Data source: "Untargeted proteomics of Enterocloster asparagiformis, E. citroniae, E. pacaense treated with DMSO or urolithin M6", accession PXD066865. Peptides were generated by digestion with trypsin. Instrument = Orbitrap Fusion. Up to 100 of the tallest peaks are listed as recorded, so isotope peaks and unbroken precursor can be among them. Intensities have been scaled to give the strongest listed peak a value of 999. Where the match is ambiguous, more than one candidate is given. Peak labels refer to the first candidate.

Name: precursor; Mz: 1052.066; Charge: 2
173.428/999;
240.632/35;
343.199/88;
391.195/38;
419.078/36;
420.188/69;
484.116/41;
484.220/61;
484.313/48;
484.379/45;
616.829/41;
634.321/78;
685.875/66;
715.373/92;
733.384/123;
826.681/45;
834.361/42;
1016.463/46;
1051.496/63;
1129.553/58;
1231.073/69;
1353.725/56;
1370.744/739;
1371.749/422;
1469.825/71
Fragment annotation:
1370.74	y13
685.88	y13²⁺
1469.83	y14 +V
343.20	b3 +TLQ
634.32	b5 +YQ
733.38	b6 +V
1353.73	y13-NH3
715.37	b6-H2O
391.20	int. YQV
420.19	int. QYQ
1371.75	y13 13C
Top candidate: TLQYQVPGGMLSNLVNQLK [uncertain, 60%]
Precursor neutral mass: 2102.117 Da